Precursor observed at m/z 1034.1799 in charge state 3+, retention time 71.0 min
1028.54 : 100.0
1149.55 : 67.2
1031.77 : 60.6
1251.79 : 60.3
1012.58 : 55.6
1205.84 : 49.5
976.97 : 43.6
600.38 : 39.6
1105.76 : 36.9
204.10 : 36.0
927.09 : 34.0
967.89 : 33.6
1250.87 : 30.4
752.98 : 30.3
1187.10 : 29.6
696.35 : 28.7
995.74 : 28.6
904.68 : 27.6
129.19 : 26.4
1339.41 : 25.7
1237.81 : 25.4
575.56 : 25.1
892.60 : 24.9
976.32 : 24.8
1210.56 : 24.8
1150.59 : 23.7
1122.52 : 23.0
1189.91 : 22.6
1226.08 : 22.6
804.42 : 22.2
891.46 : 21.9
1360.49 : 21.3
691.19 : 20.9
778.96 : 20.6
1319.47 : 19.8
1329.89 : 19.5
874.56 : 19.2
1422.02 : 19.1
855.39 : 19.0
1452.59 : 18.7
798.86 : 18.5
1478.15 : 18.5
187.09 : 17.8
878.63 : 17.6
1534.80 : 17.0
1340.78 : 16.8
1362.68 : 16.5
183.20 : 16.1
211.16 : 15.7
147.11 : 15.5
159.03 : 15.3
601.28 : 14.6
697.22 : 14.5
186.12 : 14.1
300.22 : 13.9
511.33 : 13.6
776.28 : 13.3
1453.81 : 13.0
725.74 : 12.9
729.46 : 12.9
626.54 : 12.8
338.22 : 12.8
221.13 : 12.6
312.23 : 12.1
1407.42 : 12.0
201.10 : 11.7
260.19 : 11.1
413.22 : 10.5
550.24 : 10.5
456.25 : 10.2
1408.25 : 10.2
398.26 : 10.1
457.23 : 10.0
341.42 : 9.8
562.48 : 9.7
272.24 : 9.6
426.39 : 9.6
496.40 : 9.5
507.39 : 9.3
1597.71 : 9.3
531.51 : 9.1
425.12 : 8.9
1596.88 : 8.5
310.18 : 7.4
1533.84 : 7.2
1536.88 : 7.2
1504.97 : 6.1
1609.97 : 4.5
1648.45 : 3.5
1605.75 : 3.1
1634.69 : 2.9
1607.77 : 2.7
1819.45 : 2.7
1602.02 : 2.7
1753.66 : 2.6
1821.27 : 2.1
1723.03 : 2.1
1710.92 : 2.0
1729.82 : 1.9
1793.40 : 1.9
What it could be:
1. AEHSHELSFPQGAIFSNVHPSVEPGWLK [near certain]
PTMs: none | Formula: C142H206N38O41 | Monoisotopic mass: 3099.5203 Da | Precursor mass error: -0.8 ppm | Share of listed intensity explained: 48% | Cleavages seen: 17 of 27 | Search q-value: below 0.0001 | Protein: Rho GTPase-activating protein 42 (Arhgap42, B2RQE8) | Organism: Mus musculus | Precursor neutral mass: 3099.518 Da | Order not shown by the fragments: A1-E2, H5-E6, P10-A13, F15-S16, P20-V22, P24-W26
Labelled peaks: 129.19 is y1-H2O, 147.11 is y1, 159.03 is imm W, 183.20 is b2-H2O, 201.10 is b2, 260.19 is y2, 310.18 is a3, 338.22 is b3, 425.12 is b4, 575.56 is y10(2+), 600.38 is y5, 601.28 is y5 isotope, 691.19 is b6, 696.35 is b13(2+), 729.46 is y6, 752.98 is b14(2+), 798.86 is y14(2+), 804.42 is b7, 855.39 is y15(2+), 891.46 is b8, 927.09 is b17(2+), 1012.58 is y9, 1028.54 is prec-H2O(3+), 1031.77 is y19(2+), 1105.76 is y20(2+), 1149.55 is y10, 1150.59 is y10 isotope, 1205.84 is y22(2+), 1250.87 is b23(2+), 1329.89 is y24-H2O(2+), 1362.68 is y12, 1478.15 is b27(2+), 1504.97 is b14, 1596.88 is y14, 1597.71 is y14 isotope, 1634.69 is b15-NH3

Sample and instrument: The sample was sourced from Mus musculus. Sample conditions: strain: Swiss; material: brain synaptic membrane fraction; time: postnatal day 15. The protease used was trypsin. The peptide ions were fragmented by HCD; the mass spectrometer was Orbitrap Fusion. The fragment scans are low resolution (about ±0.5 m/z).